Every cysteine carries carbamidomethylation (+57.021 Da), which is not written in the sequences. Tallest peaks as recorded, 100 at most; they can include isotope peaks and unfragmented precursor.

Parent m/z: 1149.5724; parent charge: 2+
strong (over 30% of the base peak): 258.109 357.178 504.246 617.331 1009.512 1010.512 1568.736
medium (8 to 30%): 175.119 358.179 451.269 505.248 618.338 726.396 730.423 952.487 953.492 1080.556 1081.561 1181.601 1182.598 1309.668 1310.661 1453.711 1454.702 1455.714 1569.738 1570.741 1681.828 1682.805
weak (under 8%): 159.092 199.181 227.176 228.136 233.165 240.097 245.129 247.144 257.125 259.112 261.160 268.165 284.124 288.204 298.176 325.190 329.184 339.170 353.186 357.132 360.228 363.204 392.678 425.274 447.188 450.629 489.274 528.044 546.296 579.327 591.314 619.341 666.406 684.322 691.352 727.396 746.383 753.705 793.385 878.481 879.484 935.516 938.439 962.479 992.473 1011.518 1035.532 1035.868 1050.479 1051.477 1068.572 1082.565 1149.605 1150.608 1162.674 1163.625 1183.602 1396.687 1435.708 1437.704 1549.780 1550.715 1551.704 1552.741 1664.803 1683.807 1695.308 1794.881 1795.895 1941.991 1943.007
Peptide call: [+43.0058]-DVVFLIDGSQTAGPEFQYIR (prob. 90%)
Modified residues: carbamylation on the N-terminus
Theoretical neutral mass: 2297.1328 Da
Matched intensity: 82%
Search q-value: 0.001
Residues the ladder does not order: D1-V2, P14-E15
Annotated peaks: b3 at 357.178; b4 at 504.246; y8 at 1009.512; b2 at 258.109; b5 at 617.331; y8 isotope at 1010.512; y14 at 1568.736; y14 isotope at 1569.738; y13 at 1453.711; y10 at 1181.601; b4 isotope at 505.248; y9 at 1080.556; y7 at 952.487; y13 isotope at 1454.702; y10 isotope at 1182.598; y9 isotope at 1081.561; y1 at 175.119; y14 2nd isotope at 1570.741; b3 isotope at 358.179; y15 at 1681.828; y11 at 1309.668; b6 at 730.423; y7 isotope at 953.492; y5 at 726.396; y3 at 451.269; y11 isotope at 1310.661; b5 isotope at 618.338; y13 2nd isotope at 1455.714; y8 2nd isotope at 1011.518; y12 at 1396.687; a3 at 329.184; y14-NH3 at 1551.704; y4 at 579.327; y9 2nd isotope at 1082.565; VF internal at 247.144; FL internal at 261.160; y10 2nd isotope at 1183.602; y15-NH3 at 1664.803; y17 isotope at 1943.007; y14-H2O at 1550.715; y2 at 288.204; y17 at 1941.991; y5 isotope at 727.396; FL-CO internal at 233.165; b2-H2O at 240.097; VFL internal at 360.228; y17-H2O++ at 962.479; y13-H2O at 1435.708; b5 2nd isotope at 619.341; b2 isotope at 259.112; b3-H2O at 339.170; LI-CO internal at 199.181; LI internal at 227.176; FLID internal at 489.274; GPE internal at 284.124

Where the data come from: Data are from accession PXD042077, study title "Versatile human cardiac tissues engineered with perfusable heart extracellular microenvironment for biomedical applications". Biological source: Sus scrofa domesticus. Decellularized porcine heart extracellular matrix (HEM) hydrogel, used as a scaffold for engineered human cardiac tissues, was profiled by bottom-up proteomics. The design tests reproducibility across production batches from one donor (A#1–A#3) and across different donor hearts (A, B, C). Conditions of this sample: material: decellularized heart extracellular matrix hydrogel. Proteins were proteolysed with trypsin. The fragmentation method was HCD, and the measurements were made on Q Exactive HF.